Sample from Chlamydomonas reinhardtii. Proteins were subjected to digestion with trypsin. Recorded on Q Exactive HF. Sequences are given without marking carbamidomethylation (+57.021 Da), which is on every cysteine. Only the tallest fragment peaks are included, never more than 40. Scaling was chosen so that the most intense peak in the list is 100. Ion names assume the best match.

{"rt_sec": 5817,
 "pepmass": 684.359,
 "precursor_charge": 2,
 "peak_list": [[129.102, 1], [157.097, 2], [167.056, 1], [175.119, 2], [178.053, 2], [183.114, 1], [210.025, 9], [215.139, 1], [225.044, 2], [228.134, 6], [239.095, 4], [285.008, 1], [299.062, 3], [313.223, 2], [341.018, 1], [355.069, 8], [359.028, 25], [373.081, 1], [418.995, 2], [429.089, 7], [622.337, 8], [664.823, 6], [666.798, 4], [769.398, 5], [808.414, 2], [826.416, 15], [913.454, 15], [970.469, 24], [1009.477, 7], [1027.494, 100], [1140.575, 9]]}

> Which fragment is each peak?
175.119: y1
622.337: y6
769.398: y7
826.416: y8
913.454: y9
970.469: y10
1027.494: y11
1140.575: y12
157.097: b2
228.134: b3
808.414: y8-H2O
1009.477: y11-H2O
129.102: a2

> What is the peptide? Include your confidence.
VGALGGSGFGSGVFR
Probability: 99%
Other contenders: none

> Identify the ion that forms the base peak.
At m/z 1027.494: y11, corresponding to the last 11 residues (GGSGFGSGVFR), charge 1+.